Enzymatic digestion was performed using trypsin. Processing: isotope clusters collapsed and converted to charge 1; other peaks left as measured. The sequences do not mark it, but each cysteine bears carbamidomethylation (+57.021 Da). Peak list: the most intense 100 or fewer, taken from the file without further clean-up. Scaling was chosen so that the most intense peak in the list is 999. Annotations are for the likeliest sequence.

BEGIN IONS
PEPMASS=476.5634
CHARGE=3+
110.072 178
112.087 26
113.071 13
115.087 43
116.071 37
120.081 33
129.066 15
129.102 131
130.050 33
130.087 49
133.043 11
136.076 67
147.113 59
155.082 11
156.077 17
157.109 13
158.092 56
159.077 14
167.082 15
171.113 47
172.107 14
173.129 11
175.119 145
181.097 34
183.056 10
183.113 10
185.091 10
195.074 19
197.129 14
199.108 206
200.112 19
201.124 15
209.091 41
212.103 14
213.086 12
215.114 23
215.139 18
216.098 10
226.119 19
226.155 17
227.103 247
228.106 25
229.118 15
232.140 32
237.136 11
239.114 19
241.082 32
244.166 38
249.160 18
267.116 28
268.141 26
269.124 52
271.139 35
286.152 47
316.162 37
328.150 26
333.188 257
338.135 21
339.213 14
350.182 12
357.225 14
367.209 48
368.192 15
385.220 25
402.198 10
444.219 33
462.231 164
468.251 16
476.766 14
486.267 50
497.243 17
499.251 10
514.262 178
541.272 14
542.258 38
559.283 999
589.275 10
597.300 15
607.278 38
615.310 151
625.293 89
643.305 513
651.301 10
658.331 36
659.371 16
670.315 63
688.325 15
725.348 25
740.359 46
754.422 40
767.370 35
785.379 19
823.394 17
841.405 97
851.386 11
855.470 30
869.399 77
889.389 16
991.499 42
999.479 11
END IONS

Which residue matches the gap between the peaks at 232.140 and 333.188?
The interval measures 101.048 and matches threonine (T), residue mass 101.048.

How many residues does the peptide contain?
The peptide has 12 residues.

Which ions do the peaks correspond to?
175.119 y1
232.140 y2
333.188 y3
462.231 y4
559.283 y5
688.325 y6
785.379 y7
286.152 b2
385.220 b3
514.262 b4
643.305 b5
740.359 b6
869.399 b7
157.109 y1-H2O
158.092 y1-NH3
215.114 y2-NH3
316.162 y3-NH3
444.219 y4-H2O
541.272 y5-H2O
542.258 y5-NH3
271.139 y5-H2O++
670.315 y6-H2O
767.370 y7-H2O
268.141 b2-H2O
269.124 b2-NH3
367.209 b3-H2O
368.192 b3-NH3
625.293 b5-H2O
851.386 b7-H2O
357.225 a3
486.267 a4
615.310 a5
841.405 a7
159.077 internal TG
199.108 internal EP-CO
201.124 internal VE-CO
209.091 internal EP-H2O
227.103 internal EP
229.118 internal VE
328.150 internal PET
112.087 imm(R-NH3)
200.112 internal EP-CO M+1
228.106 internal EP M+1

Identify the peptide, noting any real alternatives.
ERVEEPEPETGR
Probability: 99%

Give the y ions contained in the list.
y1, y2, y3, y4, y5, y6 and y7.